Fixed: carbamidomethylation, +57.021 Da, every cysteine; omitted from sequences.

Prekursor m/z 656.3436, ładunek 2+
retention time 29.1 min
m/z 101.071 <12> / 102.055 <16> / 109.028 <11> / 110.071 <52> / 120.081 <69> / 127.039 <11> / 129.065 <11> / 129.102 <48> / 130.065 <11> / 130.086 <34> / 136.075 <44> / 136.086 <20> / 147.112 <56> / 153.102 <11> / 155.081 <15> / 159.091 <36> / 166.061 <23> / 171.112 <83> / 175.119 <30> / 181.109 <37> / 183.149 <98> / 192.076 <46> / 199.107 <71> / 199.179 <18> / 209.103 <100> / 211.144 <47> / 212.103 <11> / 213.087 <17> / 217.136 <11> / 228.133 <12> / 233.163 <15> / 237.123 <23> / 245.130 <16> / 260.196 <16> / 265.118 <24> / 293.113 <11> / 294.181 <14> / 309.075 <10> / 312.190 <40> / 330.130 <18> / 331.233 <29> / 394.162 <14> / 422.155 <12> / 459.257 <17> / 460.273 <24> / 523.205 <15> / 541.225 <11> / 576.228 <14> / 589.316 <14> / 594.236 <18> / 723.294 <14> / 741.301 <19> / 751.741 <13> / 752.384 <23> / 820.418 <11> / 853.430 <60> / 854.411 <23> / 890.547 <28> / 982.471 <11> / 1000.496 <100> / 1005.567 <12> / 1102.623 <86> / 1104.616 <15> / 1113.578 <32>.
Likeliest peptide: TPIFTYEEAIK
Posterior probability: 0.99
Also possible: none close
PTMs: none
Chemical formula: C62H94N12O19
Calculated mass: 1310.6758 Da
Precursor error: -2.4 ppm
Bonds covered: 9 of 10
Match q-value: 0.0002
Source protein: aspartate--tRNA ligase (PF3D7_0102900, Q8I2B1)
Species: Plasmodium falciparum
Order taken from the database: T1-P2
Matched peaks: {"102.055": "imm. E", "120.081": "imm. F", "129.102": "y1-H2O", "130.086": "y1-NH3", "136.075": "imm. Y", "147.112": "y1", "171.112": "a2", "199.107": "b2", "260.196": "y2", "294.181": "b3-H2O", "312.190": "b3", "330.130": "int. EEA", "331.233": "y3", "394.162": "int. TYE", "422.155": "int. YEE", "459.257": "b4", "460.273": "y4", "523.205": "int. TYEE", "541.225": "int. FTYE", "589.316": "y5", "752.384": "y6", "853.430": "y7", "1000.496": "y8", "1113.578": "y9"}

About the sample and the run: The origin of the sample is Plasmodium falciparum 3D7. Proteolytic enzyme: trypsin. Instrument used: Q Exactive HF. Fragmentation used: HCD.